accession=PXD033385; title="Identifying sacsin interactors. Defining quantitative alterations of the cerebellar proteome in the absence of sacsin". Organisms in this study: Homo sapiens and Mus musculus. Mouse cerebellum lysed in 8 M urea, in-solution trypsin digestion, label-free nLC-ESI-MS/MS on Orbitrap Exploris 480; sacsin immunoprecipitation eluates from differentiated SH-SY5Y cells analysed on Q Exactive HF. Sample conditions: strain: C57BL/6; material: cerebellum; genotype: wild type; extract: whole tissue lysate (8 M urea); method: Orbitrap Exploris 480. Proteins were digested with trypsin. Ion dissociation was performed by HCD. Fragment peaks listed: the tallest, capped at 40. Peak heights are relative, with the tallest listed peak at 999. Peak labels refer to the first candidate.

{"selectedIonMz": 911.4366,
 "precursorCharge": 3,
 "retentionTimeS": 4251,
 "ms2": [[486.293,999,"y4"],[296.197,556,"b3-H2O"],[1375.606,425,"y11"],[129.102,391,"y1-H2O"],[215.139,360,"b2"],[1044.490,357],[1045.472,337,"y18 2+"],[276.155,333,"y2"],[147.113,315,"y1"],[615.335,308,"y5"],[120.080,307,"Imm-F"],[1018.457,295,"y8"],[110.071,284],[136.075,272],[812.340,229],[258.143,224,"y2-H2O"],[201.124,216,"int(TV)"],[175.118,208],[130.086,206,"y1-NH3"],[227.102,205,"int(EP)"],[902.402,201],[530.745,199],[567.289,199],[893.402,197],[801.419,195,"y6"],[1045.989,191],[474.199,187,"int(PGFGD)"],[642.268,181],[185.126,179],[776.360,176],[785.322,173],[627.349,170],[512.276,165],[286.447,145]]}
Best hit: LTVIDTPGFGDQINNENCWEPIEK
Conf.: 0.90
Mods: none | Monoisotopic mass: 2731.2799 Da | Mass error: +2.9 ppm | Share of listed intensity explained: 62% | Cleavages seen: 9 of 23 | Precursor neutral mass: 2731.288 Da | Order taken from the database: L1-T2, V3-T6, P7-I13, N14-E16, N17-C18, P21-I22